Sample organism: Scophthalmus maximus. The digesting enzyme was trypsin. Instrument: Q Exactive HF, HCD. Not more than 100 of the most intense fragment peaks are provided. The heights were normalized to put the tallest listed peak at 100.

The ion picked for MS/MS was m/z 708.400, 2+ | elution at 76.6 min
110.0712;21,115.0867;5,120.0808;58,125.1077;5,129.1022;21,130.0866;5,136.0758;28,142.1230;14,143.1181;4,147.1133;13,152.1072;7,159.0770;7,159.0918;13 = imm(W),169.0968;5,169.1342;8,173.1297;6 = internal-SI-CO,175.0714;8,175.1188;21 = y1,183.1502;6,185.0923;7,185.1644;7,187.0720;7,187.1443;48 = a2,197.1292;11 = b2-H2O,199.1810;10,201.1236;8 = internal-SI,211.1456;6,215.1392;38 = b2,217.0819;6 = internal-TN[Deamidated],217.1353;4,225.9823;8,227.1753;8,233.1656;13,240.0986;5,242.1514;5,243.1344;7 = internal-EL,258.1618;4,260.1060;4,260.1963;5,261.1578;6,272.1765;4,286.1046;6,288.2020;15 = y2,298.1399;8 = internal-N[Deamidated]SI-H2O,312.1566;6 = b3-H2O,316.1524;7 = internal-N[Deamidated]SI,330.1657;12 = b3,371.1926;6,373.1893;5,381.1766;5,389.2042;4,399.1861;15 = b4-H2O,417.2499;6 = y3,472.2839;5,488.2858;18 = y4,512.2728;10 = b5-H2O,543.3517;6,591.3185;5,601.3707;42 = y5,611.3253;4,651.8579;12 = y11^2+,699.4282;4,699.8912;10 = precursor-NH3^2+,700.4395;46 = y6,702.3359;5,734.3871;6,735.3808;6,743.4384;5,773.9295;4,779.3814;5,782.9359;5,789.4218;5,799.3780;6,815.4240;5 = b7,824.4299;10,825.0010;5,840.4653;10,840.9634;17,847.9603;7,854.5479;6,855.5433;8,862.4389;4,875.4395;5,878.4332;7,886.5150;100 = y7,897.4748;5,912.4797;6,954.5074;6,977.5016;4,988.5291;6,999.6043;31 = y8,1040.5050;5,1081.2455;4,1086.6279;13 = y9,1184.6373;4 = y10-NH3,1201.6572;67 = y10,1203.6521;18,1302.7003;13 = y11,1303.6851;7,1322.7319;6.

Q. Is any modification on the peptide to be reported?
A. Yes (deamidation on N3).

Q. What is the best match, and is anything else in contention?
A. LTN[Deamidated]SIWVLAELR, probability 99%

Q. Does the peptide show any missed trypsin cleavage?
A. None were missed.

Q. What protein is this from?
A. AP complex subunit beta (ap1b1, A0A8D3AXZ9), residues 920 to 931 (not unique: other genes encoding it, 2).